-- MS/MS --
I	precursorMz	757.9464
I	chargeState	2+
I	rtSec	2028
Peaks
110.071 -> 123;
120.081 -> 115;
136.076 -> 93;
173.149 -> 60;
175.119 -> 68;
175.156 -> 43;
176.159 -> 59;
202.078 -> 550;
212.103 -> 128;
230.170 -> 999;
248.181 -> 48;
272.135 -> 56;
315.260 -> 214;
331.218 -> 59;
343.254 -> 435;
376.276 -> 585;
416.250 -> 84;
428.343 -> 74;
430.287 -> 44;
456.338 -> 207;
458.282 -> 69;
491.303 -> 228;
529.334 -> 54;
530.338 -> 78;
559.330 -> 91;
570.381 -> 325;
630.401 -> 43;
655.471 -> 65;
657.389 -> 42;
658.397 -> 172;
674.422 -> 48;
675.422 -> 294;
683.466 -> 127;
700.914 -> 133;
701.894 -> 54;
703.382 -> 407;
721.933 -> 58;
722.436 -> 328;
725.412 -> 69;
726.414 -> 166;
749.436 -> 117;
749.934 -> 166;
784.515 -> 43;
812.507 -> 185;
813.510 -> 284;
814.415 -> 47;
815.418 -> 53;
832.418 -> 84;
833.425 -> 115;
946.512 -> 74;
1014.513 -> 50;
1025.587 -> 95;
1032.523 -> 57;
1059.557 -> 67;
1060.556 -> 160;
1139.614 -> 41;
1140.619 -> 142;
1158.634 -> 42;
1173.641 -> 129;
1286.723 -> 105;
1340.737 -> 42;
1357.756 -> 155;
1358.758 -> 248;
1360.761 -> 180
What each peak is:
whole tag	230.170
y(1)	376.276
b(1)	343.254
y(4)	703.382
b(3)	570.381
y(2)	491.303
a(1)	315.260
b(2)	456.338
b(5)	812.507
p-NH3^2 13C	749.934
b(4)	683.466
p-NH3^2	749.436
y(5)	832.418
a(2)	428.343
y(7)	1059.557
a(4)	655.471
y(5)-H2O	814.415
a(5)	784.515
b(8)	1139.614
Best hit: [TMT6plex]-LINIEPDDK[TMT6plex], 99%
Mods: a TMT 6/10/11-plex tag on the N-terminus and a TMT 6/10/11-plex tag on K9
Theoretical neutral mass: 1513.8758 Da
Explained intensity: 46%
Bonds covered: 7 of 8
Measured neutral mass: 1513.878 Da
Peptide ends: one end was not made by the enzyme
Order not shown by the fragments: P6-D7

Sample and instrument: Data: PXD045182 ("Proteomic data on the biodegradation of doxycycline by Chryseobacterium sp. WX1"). The sample originates from Chryseobacterium sp. P567. Experimental condition: strain: WX1; material: cells; time: 24 h; medium: doxycycline degradation medium. The protease here was trypsin. For these measurements the instrument was Orbitrap Exploris 480 and fragmentation was done by HCD.